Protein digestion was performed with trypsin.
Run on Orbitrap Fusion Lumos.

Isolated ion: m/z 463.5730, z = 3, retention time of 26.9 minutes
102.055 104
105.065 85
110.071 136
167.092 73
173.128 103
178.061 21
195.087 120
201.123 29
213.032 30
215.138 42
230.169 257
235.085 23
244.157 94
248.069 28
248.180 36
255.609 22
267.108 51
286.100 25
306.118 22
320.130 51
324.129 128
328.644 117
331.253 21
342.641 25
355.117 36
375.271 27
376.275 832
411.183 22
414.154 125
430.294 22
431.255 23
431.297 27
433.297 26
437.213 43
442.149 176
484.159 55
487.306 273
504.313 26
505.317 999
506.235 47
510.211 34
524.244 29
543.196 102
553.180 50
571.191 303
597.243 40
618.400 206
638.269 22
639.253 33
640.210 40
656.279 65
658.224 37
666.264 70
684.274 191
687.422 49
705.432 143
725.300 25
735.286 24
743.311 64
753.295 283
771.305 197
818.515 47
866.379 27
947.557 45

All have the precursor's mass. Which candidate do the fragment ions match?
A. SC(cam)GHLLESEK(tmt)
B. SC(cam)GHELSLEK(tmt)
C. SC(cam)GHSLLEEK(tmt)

Answer: B
The number of matched b and y ions is 5 for A, 13 for B and 5 for C.

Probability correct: 99%
Explained peaks: 505.32 (y2), 376.28 (y1), 571.19 (b5), 753.30 (b7-H2O), 487.31 (y2-H2O), 230.17 (tag ion), 618.40 (y3), 771.31 (b7), 684.27 (b6), 442.15 (b4), 705.43 (y4), 110.07 (immonium H), 324.13 (internal GHE), 414.15 (a4), 195.09 (internal GH), 102.06 (immonium E), 173.13 (internal LS-CO), 543.20 (a5), 244.16 (y2-H2O++), 167.09 (internal GH-CO), 666.26 (b6-H2O), 656.28 (a6), 743.31 (a7), 484.16 (internal C(cam)GHE), 267.11 (internal HE), 553.18 (b5-H2O), 687.42 (y4-H2O), 818.52 (y5), 947.56 (y6), 437.21 (internal GHEL), 355.12 (internal C(cam)GH), 201.12 (internal LS), 248.07 (b2), 866.38 (b8-H2O), 342.64 (b6++), 286.10 (b5++), 306.12 (internal GHE-H2O)